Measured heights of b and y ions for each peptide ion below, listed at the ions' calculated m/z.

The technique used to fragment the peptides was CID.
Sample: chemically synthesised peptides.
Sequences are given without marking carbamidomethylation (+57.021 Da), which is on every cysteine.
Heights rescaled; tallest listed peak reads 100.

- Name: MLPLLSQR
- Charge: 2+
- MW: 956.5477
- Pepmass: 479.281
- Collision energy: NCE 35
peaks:
	175.119 <1> "y1"
	245.132 <15> "b2"
	303.178 <1> "y2"
	342.185 <1> "b3"
	357.219 <100> "y6^2"
	390.210 <5> "y3"
	413.761 <1> "y7^2"
	455.269 <1> "b4"
	503.294 <3> "y4"
	568.353 <4> "b5"
	616.378 <1> "y5"
	655.385 <1> "b6"
	713.430 <46> "y6"
	783.443 <1> "b7"
	826.515 <1> "y7"

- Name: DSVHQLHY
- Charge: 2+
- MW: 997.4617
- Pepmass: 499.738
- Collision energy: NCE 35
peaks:
	182.081 <5> "y1"
	203.066 <3> "b2"
	220.100 <1> "b4^2"
	284.130 <11> "b5^2"
	302.135 <1> "b3"
	319.140 <17> "y2"
	349.174 <37> "y5^2"
	398.709 <28> "y6^2"
	409.201 <100> "b7^2"
	432.224 <10> "y3"
	439.194 <18> "b4"
	442.225 <41> "y7^2"
	560.283 <17> "y4"
	567.252 <10> "b5"
	680.336 <21> "b6"
	697.342 <41> "y5"
	796.410 <5> "y6"
	817.395 <10> "b7"
	883.442 <1> "y7"

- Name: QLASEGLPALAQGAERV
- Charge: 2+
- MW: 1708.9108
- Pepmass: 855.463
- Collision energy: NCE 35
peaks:
	242.150 <1> "b2"
	274.187 <4> "y2"
	313.187 <2> "b3"
	400.219 <1> "b4"
	403.230 <2> "y3"
	422.238 <1> "y8^2"
	474.267 <1> "y4"
	506.283 <2> "y10^2"
	529.262 <3> "b5"
	531.289 <9> "y5"
	562.825 <1> "y11^2"
	586.283 <2> "b6"
	591.336 <1> "y12^2"
	655.857 <2> "y13^2"
	659.347 <10> "y6"
	699.367 <19> "b7"
	699.373 <19> "y14^2"
	730.384 <17> "y7"
	734.891 <3> "y15^2"
	791.433 <1> "y16^2"
	796.420 <1> "b8"
	796.923 <8> "b16^2"
	843.468 <6> "y8"
	867.457 <1> "b9"
	914.505 <2> "y9"
	980.541 <4> "b10"
	1011.558 <100> "y10"
	1051.578 <3> "b11"
	1124.642 <4> "y11"
	1179.637 <3> "b12"
	1181.664 <14> "y12"
	1236.658 <1> "b13"
	1307.695 <1> "b14"
	1310.706 <2> "y13"
	1397.738 <5> "y14"
	1436.738 <1> "b15"
	1468.775 <3> "y15"

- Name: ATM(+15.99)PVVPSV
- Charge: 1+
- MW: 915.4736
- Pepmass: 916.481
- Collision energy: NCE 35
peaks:
	302.171 <4> "y3"
	320.127 <2> "b3"
	401.239 <4> "y4"
	417.180 <1> "b4"
	500.308 <1> "y5"
	516.249 <6> "b5"
	597.361 <69> "y6"
	615.317 <100> "b6"
	712.370 <2> "b7"
	744.396 <3> "y7"
	799.402 <5> "b8"
	845.444 <1> "y8"

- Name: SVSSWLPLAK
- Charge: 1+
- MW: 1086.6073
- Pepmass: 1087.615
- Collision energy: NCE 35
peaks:
	331.234 <1> "y3"
	361.172 <2> "b4"
	428.287 <100> "y4"
	541.371 <15> "y5"
	547.251 <1> "b5"
	660.335 <3> "b6"
	727.450 <8> "y6"
	757.388 <2> "b7"
	814.482 <6> "y7"
	870.472 <3> "b8"
	901.514 <17> "y8"
	941.509 <6> "b9"
	1000.583 <1> "y9"

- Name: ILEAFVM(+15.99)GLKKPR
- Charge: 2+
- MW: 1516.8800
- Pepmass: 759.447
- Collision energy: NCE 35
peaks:
	227.175 <8> "b2"
	272.172 <43> "y2"
	356.218 <12> "b3"
	400.267 <68> "y3"
	423.255 <4> "y7^2"
	427.255 <11> "b4"
	472.789 <10> "y8^2"
	528.362 <41> "y4"
	546.323 <24> "y9^2"
	574.324 <21> "b5"
	581.842 <43> "y10^2"
	623.865 <5> "b11^2"
	641.446 <14> "y5"
	646.363 <73> "y11^2"
	672.391 <10> "b12^2"
	673.392 <26> "b6"
	698.467 <100> "y6"
	702.905 <28> "y12^2"
	820.427 <8> "b7"
	845.503 <59> "y7"
	877.449 <14> "b8"
	944.571 <46> "y8"
	990.533 <27> "b9"
	1091.639 <29> "y9"
	1118.628 <6> "b10"
	1162.677 <23> "y10"
	1246.723 <42> "b11"
	1291.719 <19> "y11"
	1343.776 <10> "b12"

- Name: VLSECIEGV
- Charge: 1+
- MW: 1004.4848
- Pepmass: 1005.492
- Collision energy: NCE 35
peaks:
	300.192 <2> "b3"
	304.150 <1> "y3"
	417.234 <2> "y4"
	429.234 <4> "b4"
	577.265 <23> "y5"
	589.265 <32> "b5"
	702.349 <70> "b6"
	706.308 <9> "y6"
	793.340 <27> "y7"
	831.392 <100> "b7"
	888.413 <64> "b8"
	906.424 <7> "y8"

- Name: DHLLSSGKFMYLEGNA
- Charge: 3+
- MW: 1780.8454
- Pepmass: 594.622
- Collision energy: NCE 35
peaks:
	204.098 <1> "y2"
	240.134 <1> "b4^2"
	253.093 <2> "b2"
	261.119 <5> "y3"
	327.166 <2> "b6^2"
	366.177 <4> "b3"
	390.162 <8> "y4"
	419.725 <3> "b8^2"
	479.261 <8> "b4"
	493.259 <12> "b9^2"
	503.246 <10> "y5"
	536.760 <8> "y9^2"
	558.779 <38> "b10^2"
	565.271 <28> "y10^2"
	566.293 <21> "b5"
	640.311 <26> "b11^2"
	652.303 <2> "y12^2"
	653.325 <4> "b6"
	666.309 <11> "y6"
	696.853 <41> "b12^2"
	708.845 <3> "y13^2"
	710.347 <6> "b7"
	761.374 <100> "b13^2"
	765.387 <4> "y14^2"
	789.885 <31> "b14^2"
	797.350 <6> "y7"
	833.917 <3> "y15^2"
	838.442 <14> "b8"
	846.906 <73> "b15^2"
	944.418 <2> "y8"
	985.510 <4> "b9"
	1072.513 <1> "y9"
	1116.551 <1> "b10"
	1129.535 <1> "y10"
	1216.567 <1> "y11"
	1279.614 <1> "b11"
	1392.698 <1> "b12"
	1416.683 <1> "y13"

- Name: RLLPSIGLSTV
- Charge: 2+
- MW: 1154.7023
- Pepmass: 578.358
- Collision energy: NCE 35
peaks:
	219.134 <19> "y2"
	270.192 <21> "b2"
	284.184 <1> "b5^2"
	306.166 <26> "y3"
	369.237 <6> "b7^2"
	383.277 <98> "b3"
	419.250 <3> "y4"
	425.779 <52> "b8^2"
	469.295 <15> "b9^2"
	476.271 <31> "y5"
	480.329 <3> "b4"
	519.819 <16> "b10^2"
	567.361 <16> "b5"
	589.356 <13> "y6"
	676.388 <2> "y7"
	680.445 <57> "b6"
	737.467 <29> "b7"
	773.440 <79> "y8"
	850.551 <100> "b8"
	886.524 <4> "y9"
	937.583 <43> "b9"
	1038.631 <5> "b10"